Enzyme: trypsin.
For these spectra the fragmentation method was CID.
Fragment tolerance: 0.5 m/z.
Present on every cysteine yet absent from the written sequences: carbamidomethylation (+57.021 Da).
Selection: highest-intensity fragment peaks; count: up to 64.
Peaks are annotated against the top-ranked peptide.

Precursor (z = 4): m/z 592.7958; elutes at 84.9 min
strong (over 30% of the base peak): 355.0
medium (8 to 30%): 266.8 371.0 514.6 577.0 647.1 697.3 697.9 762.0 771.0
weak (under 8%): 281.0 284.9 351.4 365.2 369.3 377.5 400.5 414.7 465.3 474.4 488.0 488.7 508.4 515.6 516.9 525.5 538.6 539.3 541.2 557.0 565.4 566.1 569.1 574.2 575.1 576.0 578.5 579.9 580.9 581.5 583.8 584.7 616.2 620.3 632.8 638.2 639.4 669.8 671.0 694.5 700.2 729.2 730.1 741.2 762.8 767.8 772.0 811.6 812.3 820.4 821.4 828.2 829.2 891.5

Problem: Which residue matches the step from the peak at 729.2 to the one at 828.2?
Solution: The peaks are 99.0 apart, matching valine (V) with residue mass 99.1.

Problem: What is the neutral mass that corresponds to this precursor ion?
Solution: 2367.154 Da, i.e. (m/z − 1.00728) × 4.

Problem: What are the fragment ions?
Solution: 539.3 = y4, 565.4 = y9++, 647.1 = y10++, 697.3 = y11++, 771.0 = y12++, 514.6 = y12+++, 729.2 = b6, 828.2 = b7, 762.0 = y12-H2O++, 730.1 = b6 isotope

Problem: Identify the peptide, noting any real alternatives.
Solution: KPDPMCVFTYVQSLYNHLR
Assignment confidence: firm, 99%